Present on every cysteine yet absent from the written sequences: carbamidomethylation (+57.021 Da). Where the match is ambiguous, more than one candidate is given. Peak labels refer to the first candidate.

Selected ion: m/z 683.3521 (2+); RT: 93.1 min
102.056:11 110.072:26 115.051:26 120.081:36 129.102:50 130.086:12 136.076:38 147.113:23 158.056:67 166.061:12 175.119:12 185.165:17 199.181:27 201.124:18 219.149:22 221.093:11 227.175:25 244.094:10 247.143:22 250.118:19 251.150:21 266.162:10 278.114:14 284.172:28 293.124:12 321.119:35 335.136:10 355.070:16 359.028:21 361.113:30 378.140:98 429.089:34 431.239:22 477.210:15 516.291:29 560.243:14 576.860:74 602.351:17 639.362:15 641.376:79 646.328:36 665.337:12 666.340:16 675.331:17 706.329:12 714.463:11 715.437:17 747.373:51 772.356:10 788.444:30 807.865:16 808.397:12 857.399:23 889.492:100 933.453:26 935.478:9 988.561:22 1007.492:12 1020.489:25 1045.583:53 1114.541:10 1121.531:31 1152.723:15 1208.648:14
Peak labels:
ion	m/z
y1 +K	147.11
y2 +H	284.17
y3 +F	431.24
y5 +PI	641.38
y6 +F	788.44
y7 +T	889.49
y8 +V	988.56
y9 +G	1045.58
y10 +Y	1208.65
b1 +[Carbamyl]-N	158.06
b2 +Y	321.12
b3 +G	378.14
b4 +V	477.21
y1-18	129.10
y1-17	130.09
y2-18	266.16
b3-17	361.11
b5-18	560.24
a2	293.12
internal VT	201.12
internal YG	221.09
immonium H	110.07
immonium F	120.08
immonium Y	136.08
First choice: [Carbamyl]-NYGVTFPIFHK
Probability correct: 0.99
Molecular formula: C66H92N16O16
Precursor mass error: +1.4 ppm
Bonds covered: 9 of 10
Protein match: Probable glutathione peroxidase 8 (GPX8, Q8TED1)
Observed mass: 1364.690 Da

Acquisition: Sampled organism(s): Homo sapiens. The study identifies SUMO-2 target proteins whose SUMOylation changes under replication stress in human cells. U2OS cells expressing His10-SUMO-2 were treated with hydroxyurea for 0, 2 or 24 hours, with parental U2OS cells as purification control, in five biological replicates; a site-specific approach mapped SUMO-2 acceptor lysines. Conditions of this sample: strain: U2OS; treatment: untreated; time: 0 h; extract: His10-SUMO-2 conjugate purification (denaturing). Protease used: trypsin. Fragmented using HCD.